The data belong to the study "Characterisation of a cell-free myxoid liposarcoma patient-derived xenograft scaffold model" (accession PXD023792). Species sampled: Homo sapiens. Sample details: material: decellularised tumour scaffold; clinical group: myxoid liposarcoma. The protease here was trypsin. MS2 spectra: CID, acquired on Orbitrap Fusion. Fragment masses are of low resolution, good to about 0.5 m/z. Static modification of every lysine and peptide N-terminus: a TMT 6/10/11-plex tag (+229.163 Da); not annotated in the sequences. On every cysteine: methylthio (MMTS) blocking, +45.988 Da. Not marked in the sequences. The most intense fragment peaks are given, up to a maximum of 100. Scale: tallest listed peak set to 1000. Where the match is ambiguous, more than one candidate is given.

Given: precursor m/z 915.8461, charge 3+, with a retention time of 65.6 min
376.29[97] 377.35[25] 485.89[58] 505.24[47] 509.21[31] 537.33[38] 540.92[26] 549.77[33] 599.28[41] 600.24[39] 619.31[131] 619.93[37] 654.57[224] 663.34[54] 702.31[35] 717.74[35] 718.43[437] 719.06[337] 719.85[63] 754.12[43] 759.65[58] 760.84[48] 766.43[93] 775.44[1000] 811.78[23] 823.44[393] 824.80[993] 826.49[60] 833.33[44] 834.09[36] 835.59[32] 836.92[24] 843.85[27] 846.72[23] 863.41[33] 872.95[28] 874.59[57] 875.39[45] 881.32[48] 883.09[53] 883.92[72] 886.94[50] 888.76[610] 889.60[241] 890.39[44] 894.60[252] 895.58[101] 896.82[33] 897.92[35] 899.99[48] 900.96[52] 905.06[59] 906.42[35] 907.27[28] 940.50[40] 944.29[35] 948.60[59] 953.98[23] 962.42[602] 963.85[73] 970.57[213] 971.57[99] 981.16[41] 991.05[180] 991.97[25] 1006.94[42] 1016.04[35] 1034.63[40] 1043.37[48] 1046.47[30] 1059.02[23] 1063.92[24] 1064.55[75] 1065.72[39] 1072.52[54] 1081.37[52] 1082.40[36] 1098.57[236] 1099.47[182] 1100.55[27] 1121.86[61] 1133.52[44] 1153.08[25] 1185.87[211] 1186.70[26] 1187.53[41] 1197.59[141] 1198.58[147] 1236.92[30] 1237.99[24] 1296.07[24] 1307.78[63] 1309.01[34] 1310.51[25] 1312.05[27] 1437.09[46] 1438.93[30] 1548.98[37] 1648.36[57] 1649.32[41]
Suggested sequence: KVTQSAYAQIVQFGM[Oxidation]NEK [0.99]
Mods: oxidation on M15; Formula: C114[13C]12H204N27[15N]3O35S; Calculated mass: 2744.5140 Da; Bond coverage: 11 of 17; Taxon: Homo sapiens; Measured neutral mass: 2744.516 Da
Ions assigned: b10++ (775.44), b11++ (824.80), b12++ (888.76), b13++ (962.42), b9++ (718.43), y5 (823.44), y7 (1098.57), b8++ (654.57), y6 (970.57), b17++ (1185.87), y7 isotope (1099.47), b14++ (991.05), y8 (1197.59), y3 (619.31), y6 isotope (971.57), y1 (376.29), y4 (766.43), b8 (1307.78), a3 (759.65), y2 (505.24), b10 (1548.98), y1 isotope (377.35), y12++ (836.92)